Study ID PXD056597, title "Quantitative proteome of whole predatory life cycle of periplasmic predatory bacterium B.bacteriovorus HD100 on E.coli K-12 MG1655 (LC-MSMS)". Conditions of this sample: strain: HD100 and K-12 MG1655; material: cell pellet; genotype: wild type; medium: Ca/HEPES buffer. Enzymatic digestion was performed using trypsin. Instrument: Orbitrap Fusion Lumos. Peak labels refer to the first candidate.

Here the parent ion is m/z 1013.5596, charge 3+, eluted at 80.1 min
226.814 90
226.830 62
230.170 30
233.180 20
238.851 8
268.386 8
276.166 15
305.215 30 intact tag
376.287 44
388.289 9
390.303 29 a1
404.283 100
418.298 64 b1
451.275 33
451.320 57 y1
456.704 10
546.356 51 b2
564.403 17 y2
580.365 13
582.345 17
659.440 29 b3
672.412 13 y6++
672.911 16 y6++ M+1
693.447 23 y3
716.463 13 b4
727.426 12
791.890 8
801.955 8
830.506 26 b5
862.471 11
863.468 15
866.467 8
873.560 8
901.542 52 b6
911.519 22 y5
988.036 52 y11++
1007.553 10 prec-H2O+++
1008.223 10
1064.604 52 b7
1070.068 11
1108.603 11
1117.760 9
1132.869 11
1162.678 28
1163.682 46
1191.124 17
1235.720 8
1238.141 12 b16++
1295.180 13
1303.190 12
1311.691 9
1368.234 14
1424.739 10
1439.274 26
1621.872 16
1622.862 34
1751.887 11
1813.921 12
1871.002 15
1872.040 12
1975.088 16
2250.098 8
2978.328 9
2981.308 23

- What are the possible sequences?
  (tmtpro)-IQIGNAYPFEEEK(tmtpro)SMEIK(tmtpro) [firm]

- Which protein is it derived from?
  Cell shape-determining protein MreB (mreB, Q6MR84), residues 238 to 255.

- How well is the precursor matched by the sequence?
  The error is -1.5 ppm relative to the theoretical m/z of 1013.5611.

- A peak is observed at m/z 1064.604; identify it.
  m/z 1064.604 = b7; the first 7 residues (IQIGNAY), charge 1+.